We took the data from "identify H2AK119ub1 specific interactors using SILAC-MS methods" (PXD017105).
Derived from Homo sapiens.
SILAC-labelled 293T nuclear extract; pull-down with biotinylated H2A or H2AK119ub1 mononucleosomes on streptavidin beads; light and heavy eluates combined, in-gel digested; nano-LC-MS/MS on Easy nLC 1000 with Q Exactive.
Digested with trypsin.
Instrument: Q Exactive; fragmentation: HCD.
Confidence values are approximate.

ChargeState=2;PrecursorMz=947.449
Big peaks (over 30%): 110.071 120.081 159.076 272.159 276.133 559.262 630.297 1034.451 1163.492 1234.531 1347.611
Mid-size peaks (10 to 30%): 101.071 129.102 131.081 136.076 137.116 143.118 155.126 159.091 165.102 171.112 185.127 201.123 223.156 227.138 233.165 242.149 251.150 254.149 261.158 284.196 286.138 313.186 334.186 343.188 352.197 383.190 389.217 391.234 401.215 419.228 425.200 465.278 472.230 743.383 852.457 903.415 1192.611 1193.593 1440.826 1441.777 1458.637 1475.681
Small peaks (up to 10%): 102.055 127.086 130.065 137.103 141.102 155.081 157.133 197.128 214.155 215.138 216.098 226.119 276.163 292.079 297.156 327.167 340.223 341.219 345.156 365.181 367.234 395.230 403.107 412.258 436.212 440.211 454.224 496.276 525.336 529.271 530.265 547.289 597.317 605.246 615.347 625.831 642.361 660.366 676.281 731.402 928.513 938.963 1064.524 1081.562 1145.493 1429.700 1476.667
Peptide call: SALFQLAEMC(cam)LASEGMK(+8)
Confidence: very strong
Formula: C74[13C]6H132N18[15N]2O26S3 | Monoisotopic mass: 1892.8926 Da | Bond coverage: 14 of 16 | Source protein: HMG box transcription factor BBX (BBX, Q8WY36) | Residues: 295-311
Fragment ions: 155.126 [y1], 343.188 [y3], 472.230 [y4], 559.262 [y5], 630.297 [y6], 743.383 [y7], 903.415 [y8], 1034.451 [y9], 1163.492 [y10], 1234.531 [y11], 1347.611 [y12], 1475.681 [y13], 159.076 [b2], 272.159 [b3], 419.228 [b4], 547.289 [b5], 660.366 [b6], 731.402 [b7], 137.116 [y1-H2O], 454.224 [y4-H2O], 1145.493 [y10-H2O], 1458.637 [y13-NH3], 254.149 [b3-H2O], 401.215 [b4-H2O], 529.271 [b5-H2O], 530.265 [b5-NH3], 642.361 [b6-H2O], 131.081 [a2], 391.234 [a4], 157.133 [internal AL-CO], 185.127 [internal AL], 214.155 [internal QL-CO], 233.165 [internal LF-CO], 242.149 [internal QL], 261.158 [internal LF], 276.133 [internal FQ], 292.079 [internal MC(cam)], 313.186 [internal QLA], 345.156 [internal C(cam)LA], 389.217 [internal LFQ], 101.071 [Q immonium], 102.055 [E immonium], 120.081 [F immonium]